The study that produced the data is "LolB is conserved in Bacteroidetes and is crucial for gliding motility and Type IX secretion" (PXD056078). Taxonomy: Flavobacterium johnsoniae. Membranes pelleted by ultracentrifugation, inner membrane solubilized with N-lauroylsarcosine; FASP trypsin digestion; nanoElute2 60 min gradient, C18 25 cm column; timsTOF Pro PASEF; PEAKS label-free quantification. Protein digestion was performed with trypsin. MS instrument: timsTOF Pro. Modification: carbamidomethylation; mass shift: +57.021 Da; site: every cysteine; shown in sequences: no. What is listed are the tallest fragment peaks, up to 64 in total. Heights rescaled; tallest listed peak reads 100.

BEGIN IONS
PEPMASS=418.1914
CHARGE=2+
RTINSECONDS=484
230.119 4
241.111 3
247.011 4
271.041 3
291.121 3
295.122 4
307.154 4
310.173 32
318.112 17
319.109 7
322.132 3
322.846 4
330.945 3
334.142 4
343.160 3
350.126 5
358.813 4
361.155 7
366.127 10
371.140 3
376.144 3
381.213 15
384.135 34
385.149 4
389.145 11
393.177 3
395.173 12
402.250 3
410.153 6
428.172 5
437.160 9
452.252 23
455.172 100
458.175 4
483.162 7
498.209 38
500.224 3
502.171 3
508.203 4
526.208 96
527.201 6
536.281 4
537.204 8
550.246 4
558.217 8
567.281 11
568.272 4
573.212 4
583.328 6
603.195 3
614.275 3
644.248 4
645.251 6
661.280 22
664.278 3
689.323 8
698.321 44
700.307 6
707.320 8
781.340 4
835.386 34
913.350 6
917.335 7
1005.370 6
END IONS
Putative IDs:
#1 HMDAAYK (near certain)
Mods: none
Chemical formula: C36H54N10O11S
Theoretical neutral mass: 834.3694 Da
Precursor error: -1.4 ppm
Matched intensity: 55%
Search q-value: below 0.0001
From protein: Glycosyl-hydrolase 97 C-terminal, oligomerisation (SAMN05444388_101545, A0A1M5GSK7)
Residues: 427-433
Protein's organism: Flavobacterium johnsoniae
Observed mass: 834.368 Da
Residues the ladder does not order: Y6-K7
Peak labels: {"241.11": "a2", "310.17": "y2", "318.11": "internal-MDA", "366.13": "b3-H2O", "381.21": "y3", "384.14": "b3", "437.16": "b4-H2O", "452.25": "y4", "455.17": "b4", "508.20": "b5-H2O", "526.21": "b5", "550.25": "y5-NH3", "567.28": "y5", "698.32": "y6"}